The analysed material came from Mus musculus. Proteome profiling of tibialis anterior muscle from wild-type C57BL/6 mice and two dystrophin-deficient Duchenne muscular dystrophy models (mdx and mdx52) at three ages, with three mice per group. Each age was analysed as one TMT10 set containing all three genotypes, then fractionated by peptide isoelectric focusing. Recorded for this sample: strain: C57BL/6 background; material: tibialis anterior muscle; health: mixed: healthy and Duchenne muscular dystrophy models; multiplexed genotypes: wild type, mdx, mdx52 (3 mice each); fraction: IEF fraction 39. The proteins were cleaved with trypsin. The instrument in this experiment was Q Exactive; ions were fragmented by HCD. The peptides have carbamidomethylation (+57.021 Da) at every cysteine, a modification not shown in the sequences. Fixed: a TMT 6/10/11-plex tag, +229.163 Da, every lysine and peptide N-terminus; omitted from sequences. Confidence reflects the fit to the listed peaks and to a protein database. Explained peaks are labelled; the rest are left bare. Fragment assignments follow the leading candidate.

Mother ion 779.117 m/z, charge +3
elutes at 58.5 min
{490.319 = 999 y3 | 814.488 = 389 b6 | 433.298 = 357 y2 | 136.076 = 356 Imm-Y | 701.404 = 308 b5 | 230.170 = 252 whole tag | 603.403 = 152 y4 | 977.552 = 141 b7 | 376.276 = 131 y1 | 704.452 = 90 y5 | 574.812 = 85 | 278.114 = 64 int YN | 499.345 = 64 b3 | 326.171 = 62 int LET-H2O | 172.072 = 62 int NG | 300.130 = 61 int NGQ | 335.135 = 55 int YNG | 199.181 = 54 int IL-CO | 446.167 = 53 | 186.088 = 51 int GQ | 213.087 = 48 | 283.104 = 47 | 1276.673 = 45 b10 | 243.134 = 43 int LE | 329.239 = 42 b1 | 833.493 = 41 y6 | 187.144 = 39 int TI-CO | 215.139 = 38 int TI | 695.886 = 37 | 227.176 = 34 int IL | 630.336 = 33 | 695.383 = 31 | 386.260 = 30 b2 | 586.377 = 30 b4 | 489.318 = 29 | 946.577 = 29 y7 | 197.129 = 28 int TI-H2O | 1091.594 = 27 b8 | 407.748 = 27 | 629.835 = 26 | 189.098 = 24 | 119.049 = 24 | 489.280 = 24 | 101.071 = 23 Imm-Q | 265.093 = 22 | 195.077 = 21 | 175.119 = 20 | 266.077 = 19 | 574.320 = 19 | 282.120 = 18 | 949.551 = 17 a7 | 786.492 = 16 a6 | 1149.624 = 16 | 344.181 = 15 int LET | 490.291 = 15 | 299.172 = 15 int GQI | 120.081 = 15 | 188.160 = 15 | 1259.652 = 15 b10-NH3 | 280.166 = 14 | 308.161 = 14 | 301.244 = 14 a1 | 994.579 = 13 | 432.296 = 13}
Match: VGLSDLYNGQILETIGGK
P(correct): 0.99
Mods: only the fixed ones
Chemical formula: C99[13C]8H177N23[15N]2O32
Share of listed intensity explained: 85%
Cleavages seen: 16 of 17
Protein match: Periostin (Postn, Q62009)
Residues: 440-457
Organism: Mus musculus
Order not fixed by the main ion series: G9-Q10